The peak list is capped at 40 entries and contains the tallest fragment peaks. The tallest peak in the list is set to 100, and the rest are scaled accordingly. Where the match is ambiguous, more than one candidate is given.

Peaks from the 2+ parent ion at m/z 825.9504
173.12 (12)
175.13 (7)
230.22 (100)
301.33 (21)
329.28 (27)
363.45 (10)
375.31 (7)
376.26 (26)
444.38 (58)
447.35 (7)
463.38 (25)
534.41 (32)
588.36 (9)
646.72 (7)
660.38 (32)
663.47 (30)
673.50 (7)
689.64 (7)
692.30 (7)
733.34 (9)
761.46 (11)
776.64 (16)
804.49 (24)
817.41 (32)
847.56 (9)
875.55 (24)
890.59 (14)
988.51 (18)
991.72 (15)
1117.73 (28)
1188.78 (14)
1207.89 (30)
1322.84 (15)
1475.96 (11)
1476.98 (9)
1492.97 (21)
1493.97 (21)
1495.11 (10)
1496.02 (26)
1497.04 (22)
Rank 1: (tmt)-VDSETNIEASK(tmt)
Posterior probability: 99%
Modified residues: a TMT 6/10/11-plex tag on the N-terminus and a TMT 6/10/11-plex tag on K11
Calculated mass: 1649.8878 Da
Explained intensity: 59%
Bond coverage: 9 of 10
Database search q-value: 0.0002
Protein: Histone-lysine N-methyltransferase SETD2 (SETD2, Q9BYW2)
Residues: 1938-1948
Protein's organism: Homo sapiens
Observed mass: 1649.886 Da
Order not fixed by the main ion series: S3-E4
Peaks accounted for:
m/z 444.38: b2
m/z 660.38: b4
m/z 817.41: prec-18^2+
m/z 534.41: y3
m/z 663.47: y4
m/z 1207.89: y9
m/z 1117.73: b8
m/z 329.28: b1
m/z 376.26: y1
m/z 463.38: y2
m/z 875.55: b6
m/z 301.33: a1
m/z 988.51: b7
m/z 776.64: y5
m/z 1322.84: y10
m/z 991.72: y7
m/z 890.59: y6
m/z 1188.78: b9
m/z 761.46: b5
m/z 847.56: a6

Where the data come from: Sample from Homo sapiens. Digestion protease: trypsin. Spectra from Orbitrap Fusion, fragmentation method HCD. Fragment masses are of low resolution, good to about 0.5 m/z.